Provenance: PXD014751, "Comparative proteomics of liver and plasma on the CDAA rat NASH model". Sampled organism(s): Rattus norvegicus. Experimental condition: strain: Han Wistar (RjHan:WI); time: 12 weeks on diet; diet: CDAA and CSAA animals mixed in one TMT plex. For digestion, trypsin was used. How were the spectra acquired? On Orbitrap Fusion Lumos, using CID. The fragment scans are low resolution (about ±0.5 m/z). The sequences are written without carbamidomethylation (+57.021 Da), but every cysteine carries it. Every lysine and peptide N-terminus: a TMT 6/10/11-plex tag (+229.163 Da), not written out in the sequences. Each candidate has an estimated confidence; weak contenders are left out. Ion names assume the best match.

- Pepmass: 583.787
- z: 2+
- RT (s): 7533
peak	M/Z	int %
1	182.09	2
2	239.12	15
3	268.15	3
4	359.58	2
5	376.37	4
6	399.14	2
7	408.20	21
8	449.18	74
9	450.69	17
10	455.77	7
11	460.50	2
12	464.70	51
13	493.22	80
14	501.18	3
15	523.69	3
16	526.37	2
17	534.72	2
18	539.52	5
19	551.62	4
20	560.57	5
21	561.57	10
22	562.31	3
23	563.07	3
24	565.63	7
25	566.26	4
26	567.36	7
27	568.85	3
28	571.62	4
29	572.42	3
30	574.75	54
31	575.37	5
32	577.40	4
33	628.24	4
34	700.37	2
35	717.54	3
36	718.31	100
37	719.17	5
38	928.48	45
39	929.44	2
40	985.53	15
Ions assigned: b4 718.31, y4 449.18, precursor-H2O++ 574.75, b6 928.48, y2 239.12, b7 985.53, b4 isotope 719.17, y5 577.40, a3 562.31, y1 182.09, b4-H2O 700.37, b6 isotope 929.44
Hits:
- ACEQPLGY 98%
Modified residues: only the fixed ones | Calculated mass: 1165.5640 Da | Share of listed intensity explained: 55% | Cleavages seen: 4 of 7 | Source protein: Macrophage mannose receptor 1 (Mrc1, D3ZD31) | Organism: Rattus norvegicus | Residues the ladder does not order: A1-E3, P5-L6